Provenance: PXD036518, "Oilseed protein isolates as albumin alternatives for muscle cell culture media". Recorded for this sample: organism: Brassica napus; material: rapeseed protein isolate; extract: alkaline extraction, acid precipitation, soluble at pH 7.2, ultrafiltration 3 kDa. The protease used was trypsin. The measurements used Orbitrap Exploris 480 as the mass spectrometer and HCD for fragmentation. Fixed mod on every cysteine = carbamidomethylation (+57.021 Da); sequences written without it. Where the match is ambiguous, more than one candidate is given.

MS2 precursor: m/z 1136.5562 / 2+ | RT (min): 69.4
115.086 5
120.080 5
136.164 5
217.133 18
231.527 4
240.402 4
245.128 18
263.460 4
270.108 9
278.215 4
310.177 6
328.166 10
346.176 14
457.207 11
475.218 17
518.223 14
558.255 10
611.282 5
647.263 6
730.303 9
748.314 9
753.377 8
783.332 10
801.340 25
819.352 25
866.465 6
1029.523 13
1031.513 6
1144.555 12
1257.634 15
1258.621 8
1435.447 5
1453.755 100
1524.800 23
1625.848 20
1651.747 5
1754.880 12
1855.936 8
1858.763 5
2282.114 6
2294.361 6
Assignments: y12 (1453.76), b8 (819.35), b8-H2O (801.34), y13 (1524.80), y14 (1625.85), internal PF (245.13), internal PF-CO (217.13), internal PFTE (475.22), y10 (1257.63), internal PFT (346.18), b5 (518.22), y8 (1029.52), y9 (1144.56), y15 (1754.88), internal PFT-H2O (328.17), b7 (748.31), b3 (270.11), b7-H2O (730.30), y6 (753.38), y16 (1855.94), b6 (647.26), y2 (310.18), y7 (866.47), immonium F (120.08)
Peptide call: GDPFTETAPVLDYLENSLYK (near certain)
Modified residues: none | Theoretical neutral mass: 2271.0947 Da | Measured neutral mass: 2271.098 Da | Order taken from the database: G1-P3, P9-V10, E15-L18, Y19-K20